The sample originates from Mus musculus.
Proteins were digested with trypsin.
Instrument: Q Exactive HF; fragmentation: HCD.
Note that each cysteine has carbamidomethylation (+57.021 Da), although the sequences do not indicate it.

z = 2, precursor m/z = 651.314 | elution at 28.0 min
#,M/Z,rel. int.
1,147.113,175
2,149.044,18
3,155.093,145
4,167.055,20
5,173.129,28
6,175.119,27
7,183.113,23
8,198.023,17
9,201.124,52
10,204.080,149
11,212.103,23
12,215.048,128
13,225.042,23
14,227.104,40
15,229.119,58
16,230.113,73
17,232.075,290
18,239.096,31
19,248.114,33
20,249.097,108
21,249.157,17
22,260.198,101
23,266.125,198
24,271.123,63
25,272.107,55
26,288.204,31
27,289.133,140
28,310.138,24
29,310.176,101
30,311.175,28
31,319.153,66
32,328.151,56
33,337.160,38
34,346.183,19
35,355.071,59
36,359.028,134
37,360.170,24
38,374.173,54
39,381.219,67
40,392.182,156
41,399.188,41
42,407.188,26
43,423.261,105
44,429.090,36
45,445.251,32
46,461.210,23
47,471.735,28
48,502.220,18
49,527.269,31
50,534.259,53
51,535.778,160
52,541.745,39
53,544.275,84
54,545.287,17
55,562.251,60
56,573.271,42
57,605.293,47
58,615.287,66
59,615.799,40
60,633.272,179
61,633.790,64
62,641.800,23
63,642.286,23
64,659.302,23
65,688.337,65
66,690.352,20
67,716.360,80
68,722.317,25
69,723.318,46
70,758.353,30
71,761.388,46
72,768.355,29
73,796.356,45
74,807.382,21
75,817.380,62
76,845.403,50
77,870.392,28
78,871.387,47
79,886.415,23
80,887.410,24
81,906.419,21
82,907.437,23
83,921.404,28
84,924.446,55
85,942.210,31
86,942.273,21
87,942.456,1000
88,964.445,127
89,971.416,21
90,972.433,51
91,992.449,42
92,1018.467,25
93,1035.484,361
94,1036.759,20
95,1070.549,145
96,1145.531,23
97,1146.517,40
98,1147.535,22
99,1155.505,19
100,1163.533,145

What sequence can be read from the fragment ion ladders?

The precursor has m/z 651.314 and charge 2+, which gives a neutral mass of 1300.613 Da.

y series from the C-terminal end, starting value H2O + H+ (19.018):
y1 147.113: +128.095 = K
y2 310.176: +163.063 = Y
y4 544.275: +234.099 = a gap that fits A + Y, or F + S, or H + P (order open)
y6 716.360: +172.085 = a gap that fits A + T (order open)
y7 845.403: +129.043 = E
y8 942.456: +97.053 = P
y9 1070.549: +128.093 = K
Spacing between the final y ion and MH+: 231.07 = a gap that fits A + C(+57.02) (order open)

b series (read from the N-terminus; start 1.007, a proton):
b2 232.075: +231.068 = a gap that fits A + C(+57.02) (order open)
b3 360.170: +128.095 = K
b(n) 758.353: +398.183 = a stretch that the mass alone does not identify
b(n) 921.404: +163.051 = Y
b(n) 992.449: +71.045 = A
b(n) 1155.505: +163.056 = Y
The last b ion falls 128.11 short of MH+ minus water, which corresponds to K

That gives (231.068 Da)KPE(172.085 Da)YAYK; these steps do not settle the rest.

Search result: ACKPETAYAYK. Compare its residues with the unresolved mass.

231.068 = AC[Carbamidomethyl] (calculated 231.068)
172.085 = TA (calculated 172.085)
Total: 1300.612 Da calculated, 1300.613 Da from the precursor.

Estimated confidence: secure
Marked peaks: 147.113 = y1; 204.080 = a2; 232.075 = b2; 310.138 = int(PET-H2O); 310.176 = y2; 328.151 = int(PET); 360.170 = b3; 399.188 = int(PETA); 461.210 = b8++; 471.735 = y8++; 527.269 = y9-NH3++; 535.778 = y9++; 544.275 = y4; 562.251 = int(PETAY); 615.799 = y10++; 716.360 = y6; 758.353 = b7; 845.403 = y7; 921.404 = b8; 924.446 = y8-H2O; 942.456 = y8; 992.449 = b9; 1070.549 = y9; 1155.505 = b10